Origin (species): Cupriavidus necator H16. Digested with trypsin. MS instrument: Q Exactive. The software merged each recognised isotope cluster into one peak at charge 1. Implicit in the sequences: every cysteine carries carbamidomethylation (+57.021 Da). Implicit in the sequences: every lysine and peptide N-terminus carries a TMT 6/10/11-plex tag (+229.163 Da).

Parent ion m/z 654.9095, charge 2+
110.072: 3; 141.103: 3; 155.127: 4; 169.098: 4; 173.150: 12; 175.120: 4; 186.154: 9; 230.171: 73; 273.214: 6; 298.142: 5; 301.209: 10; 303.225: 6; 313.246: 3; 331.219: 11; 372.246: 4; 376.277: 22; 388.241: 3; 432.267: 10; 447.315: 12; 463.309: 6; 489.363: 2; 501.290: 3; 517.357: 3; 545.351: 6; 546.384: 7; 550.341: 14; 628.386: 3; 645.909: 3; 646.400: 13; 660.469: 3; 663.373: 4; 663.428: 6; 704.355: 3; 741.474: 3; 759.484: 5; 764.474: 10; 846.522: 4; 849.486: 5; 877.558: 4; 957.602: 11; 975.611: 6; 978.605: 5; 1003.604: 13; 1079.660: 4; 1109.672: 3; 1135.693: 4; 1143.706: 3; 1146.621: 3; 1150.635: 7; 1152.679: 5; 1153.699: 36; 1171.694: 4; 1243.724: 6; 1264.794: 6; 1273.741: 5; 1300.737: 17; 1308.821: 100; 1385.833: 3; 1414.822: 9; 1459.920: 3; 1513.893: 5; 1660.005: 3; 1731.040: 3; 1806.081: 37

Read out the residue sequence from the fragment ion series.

The uncharged mass of the precursor at m/z 654.9095 (2+) is 1307.804 Da.

y series, read from the C-terminus, beginning at water plus a proton (19.018):
y1 376.277: +357.259 = K(+229.16)
y2 463.309: +87.032 = S
y3 550.341: +87.032 = S
y4 663.428: +113.087 = L/I
y5 764.474: +101.046 = T
y6 877.558: +113.084 = L/I
y7 978.605: +101.047 = T
Remainder from the last y ion to MH+: 330.21 = T with the terminal +229.16

With a proton (1.007) as the starting point, the b ladder from the N-terminus reads:
b1 331.219: +330.212 = T with the terminal +229.16
b2 432.267: +101.048 = T
b3 545.351: +113.084 = L/I
b4 646.400: +101.049 = T
b5 759.484: +113.084 = L/I
b6 846.522: +87.038 = S
Delta (MH+ - H2O - last b): 444.28 = possibly K(+229.16) + S (order not shown)

The matching sequence is TTLTISSK, which has a calculated mass of 1307.807 Da. Note that the steps do not separate L from I.

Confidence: firm, 99%
Fragment ions: 376.277 -> y(1), 463.309 -> y(2), 550.341 -> y(3), 663.428 -> y(4), 764.474 -> y(5), 877.558 -> y(6), 978.605 -> y(7), 331.219 -> b(1), 432.267 -> b(2), 545.351 -> b(3), 646.400 -> b(4), 759.484 -> b(5), 846.522 -> b(6), 628.386 -> b(4)-H2O, 741.474 -> b(5)-H2O, 303.225 -> a(1), 517.357 -> a(3), 645.909 -> prec-H2O(2+), 1308.821 -> prec, 230.171 -> whole tag